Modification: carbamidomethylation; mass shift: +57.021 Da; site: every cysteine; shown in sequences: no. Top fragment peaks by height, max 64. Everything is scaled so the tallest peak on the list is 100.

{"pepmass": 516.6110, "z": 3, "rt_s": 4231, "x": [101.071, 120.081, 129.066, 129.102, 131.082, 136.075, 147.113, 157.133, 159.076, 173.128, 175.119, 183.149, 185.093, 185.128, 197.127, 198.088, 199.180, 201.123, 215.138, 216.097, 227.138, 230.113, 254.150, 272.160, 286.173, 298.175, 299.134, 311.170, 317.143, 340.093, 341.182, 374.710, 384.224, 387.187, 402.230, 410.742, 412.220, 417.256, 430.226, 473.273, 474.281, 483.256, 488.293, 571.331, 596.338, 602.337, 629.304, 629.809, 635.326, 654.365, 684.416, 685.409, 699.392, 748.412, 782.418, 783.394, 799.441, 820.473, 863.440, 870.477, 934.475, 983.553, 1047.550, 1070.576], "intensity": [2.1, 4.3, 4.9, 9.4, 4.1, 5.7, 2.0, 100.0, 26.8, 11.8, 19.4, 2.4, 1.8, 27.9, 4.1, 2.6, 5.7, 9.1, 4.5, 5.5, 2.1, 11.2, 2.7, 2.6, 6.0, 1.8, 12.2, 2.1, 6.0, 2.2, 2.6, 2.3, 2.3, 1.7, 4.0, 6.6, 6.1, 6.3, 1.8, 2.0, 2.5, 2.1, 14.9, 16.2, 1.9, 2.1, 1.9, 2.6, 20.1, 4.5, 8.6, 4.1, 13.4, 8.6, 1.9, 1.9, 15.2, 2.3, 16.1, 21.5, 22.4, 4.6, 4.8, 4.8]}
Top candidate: AITGASLADIM(ox)AK(gg)R
Conf.: firm, 98%
Formula: C64H114N20O22S
Precursor mass error: -1.6 ppm
Explained intensity: 77%
Bonds covered: 10 of 13
Source protein: Large ribosomal subunit protein eL24 (RPL24, P83731)
Location: 81-94
Taxon: Homo sapiens
Peaks accounted for: {"internal-GA-CO": 101.071, "internal-GA": 129.066, "internal-TG-CO": 131.082, "a2": 157.133, "internal-TG": 159.076, "internal-SL-CO": 173.128, "y1": 175.119, "b2": 185.128, "internal-IT-H2O": 197.127, "internal-GAS-H2O": 198.088, "internal-SL": 201.123, "internal-IT": 215.138, "internal-GAS": 216.097, "internal-TGA": 230.113, "internal-ITG-H2O": 254.150, "internal-ITG": 272.160, "b3": 286.173, "internal-TGAS": 317.143, "y5 2+": 374.710, "internal-SLAD": 387.187, "y2": 417.256, "b6-H2O": 483.256, "y3": 488.293, "y4-CH4SO": 571.331, "b7-H2O": 596.338, "y4": 635.326, "y5-CH4SO": 684.416, "y5": 748.412, "y6-CH4SO": 799.441, "y6": 863.440, "y7-CH4SO": 870.477, "y7": 934.475, "y8": 1047.550}

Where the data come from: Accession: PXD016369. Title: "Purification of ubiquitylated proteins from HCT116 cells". Organism(s): Homo sapiens. Sample conditions: strain: HCT116; material: cells; health: colon carcinoma; treatment: untreated; dose: 0 M; time: 0 min; extract: di-Gly peptide enrichment of TUBE-captured ubiquitylated proteins. Cleavage enzyme: trypsin. Spectrometer: Q Exactive.